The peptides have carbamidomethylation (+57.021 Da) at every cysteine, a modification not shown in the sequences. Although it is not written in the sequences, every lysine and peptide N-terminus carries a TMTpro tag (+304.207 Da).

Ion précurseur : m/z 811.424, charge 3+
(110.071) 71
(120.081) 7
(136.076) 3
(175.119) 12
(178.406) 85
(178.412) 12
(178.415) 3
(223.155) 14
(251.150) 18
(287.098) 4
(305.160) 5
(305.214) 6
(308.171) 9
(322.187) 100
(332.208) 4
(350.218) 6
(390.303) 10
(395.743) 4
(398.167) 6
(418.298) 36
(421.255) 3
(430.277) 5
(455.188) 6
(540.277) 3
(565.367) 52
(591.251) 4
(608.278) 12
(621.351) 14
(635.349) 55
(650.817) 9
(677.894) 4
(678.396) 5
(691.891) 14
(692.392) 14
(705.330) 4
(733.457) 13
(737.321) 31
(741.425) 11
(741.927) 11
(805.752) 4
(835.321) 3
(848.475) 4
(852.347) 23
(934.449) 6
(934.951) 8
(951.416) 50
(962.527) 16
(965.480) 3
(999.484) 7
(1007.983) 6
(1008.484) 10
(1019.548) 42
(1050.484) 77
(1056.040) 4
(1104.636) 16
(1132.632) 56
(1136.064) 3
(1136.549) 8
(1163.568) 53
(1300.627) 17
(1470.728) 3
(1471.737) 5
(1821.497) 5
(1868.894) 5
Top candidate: IFPAGGDGLHLVVDENGDFR
P(correct): 0.99
Competing matches: n/a
Chemical formula: C103[13C]7H167N27[15N]2O33; Calculated monoisotopic mass: 2431.2457 Da; Intensity explained: 84%; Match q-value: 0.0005; Taxon: Homo sapiens; Neutral mass: 2431.250 Da; Peptide ends: one end was not made by the enzyme; Residues whose order the peaks leave open: P3-A4, G5-D7, N16-D18
Peak assignments:
H immonium: 110.07
F immonium: 120.08
y1: 175.12
internal-LH-CO: 223.16
internal-LH: 251.15
internal-NGD: 287.10
y2-NH3: 305.16
whole tag: 305.21
internal-GLH: 308.17
y2: 322.19
internal-HLV: 350.22
a1: 390.30
internal-PAGGD: 398.17
b1: 418.30
internal-GLHL: 421.26
internal-PAGGDG: 455.19
b2: 565.37
y5-NH3: 591.25
y5: 608.28
b10++: 635.35
y11++: 650.82
b11++: 691.89
b11++ 13C: 692.39
b4: 733.46
y6: 737.32
b12++: 741.43
b12++ 13C: 741.93
prec-NH3+++: 805.75
y7-NH3: 835.32
b14++: 848.48
y7: 852.35
y18++: 934.45
y18++ 13C: 934.95
y8: 951.42
b7: 962.53
y19++: 1007.98
y19++ 13C: 1008.48
b8: 1019.55
y9: 1050.48
b18++: 1056.04
a9: 1104.64
b9: 1132.63
y10: 1163.57
y11: 1300.63
y13: 1470.73
y13 13C: 1471.74

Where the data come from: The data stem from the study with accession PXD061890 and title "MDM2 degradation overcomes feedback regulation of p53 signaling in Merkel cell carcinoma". Taxonomy: Homo sapiens. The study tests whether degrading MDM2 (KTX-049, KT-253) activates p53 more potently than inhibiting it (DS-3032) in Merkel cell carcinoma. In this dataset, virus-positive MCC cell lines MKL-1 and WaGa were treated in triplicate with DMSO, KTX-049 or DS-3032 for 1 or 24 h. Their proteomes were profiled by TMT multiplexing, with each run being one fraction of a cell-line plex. The digest was prepared with trypsin. How were the spectra acquired? On Orbitrap Fusion Lumos, using HCD.